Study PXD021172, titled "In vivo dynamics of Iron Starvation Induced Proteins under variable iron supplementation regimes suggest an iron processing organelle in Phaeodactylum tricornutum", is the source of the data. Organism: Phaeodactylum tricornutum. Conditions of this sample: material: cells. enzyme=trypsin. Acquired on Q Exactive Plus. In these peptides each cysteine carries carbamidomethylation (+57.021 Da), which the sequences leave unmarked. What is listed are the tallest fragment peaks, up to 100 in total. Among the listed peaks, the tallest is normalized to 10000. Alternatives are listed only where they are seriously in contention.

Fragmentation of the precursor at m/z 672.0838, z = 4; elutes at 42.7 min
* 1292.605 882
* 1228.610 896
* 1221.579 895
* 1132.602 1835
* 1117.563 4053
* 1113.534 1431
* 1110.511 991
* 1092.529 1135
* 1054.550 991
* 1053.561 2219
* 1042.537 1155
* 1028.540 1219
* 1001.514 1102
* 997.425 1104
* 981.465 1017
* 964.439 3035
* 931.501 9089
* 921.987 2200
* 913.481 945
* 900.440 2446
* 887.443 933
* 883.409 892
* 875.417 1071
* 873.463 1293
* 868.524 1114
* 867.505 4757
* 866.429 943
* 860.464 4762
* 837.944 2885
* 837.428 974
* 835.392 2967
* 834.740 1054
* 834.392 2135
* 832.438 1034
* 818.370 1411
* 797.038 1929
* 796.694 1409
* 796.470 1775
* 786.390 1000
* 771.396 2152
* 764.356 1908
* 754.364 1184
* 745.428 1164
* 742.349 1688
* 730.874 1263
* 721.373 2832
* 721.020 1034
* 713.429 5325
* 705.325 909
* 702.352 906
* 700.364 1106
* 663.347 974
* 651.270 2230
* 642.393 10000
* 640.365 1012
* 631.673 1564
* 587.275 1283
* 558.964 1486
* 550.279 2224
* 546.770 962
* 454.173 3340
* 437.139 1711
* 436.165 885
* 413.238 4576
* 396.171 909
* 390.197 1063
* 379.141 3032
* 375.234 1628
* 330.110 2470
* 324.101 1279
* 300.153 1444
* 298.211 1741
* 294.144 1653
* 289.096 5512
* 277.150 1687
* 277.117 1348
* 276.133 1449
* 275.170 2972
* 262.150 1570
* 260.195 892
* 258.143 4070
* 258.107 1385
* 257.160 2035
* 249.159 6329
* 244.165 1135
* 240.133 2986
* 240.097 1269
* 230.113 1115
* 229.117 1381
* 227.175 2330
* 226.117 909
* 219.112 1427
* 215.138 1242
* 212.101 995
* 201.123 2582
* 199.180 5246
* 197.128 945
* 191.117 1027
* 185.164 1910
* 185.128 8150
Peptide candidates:
  ALLYCSTKLDEVAEKEAINM(ox)DQK: 99%
Calculated monoisotopic mass: 2684.3037 Da
Bond coverage: 13 of 22
Protein's organism: Phaeodactylum tricornutum
Residues the ladder does not order: A1-L2, C5-L9, D10-V12, N19-M20, Q22-K23
Fragment matches:
* 185.128 = b2
* 258.143 = y2-NH3
* 964.439 = y8
* 275.170 = y2
* 835.392 = y7
* 900.440 = y8-CH4SO
* 651.270 = y5
* 771.396 = y7-CH4SO
* 834.392 = y21(3+)
* 257.160 = y2-H2O
* 764.356 = y6
* 298.211 = b3
* 742.349 = y19(3+)
* 818.370 = y14(2+)
* 796.694 = y20(3+)
* 587.275 = y5-CH4SO
* 1092.529 = y9
* 700.364 = y6-CH4SO
* 390.197 = y3
* 546.770 = y9(2+)
* 1228.610 = y11-CH4SO
* 1221.579 = y10
* 1292.605 = y11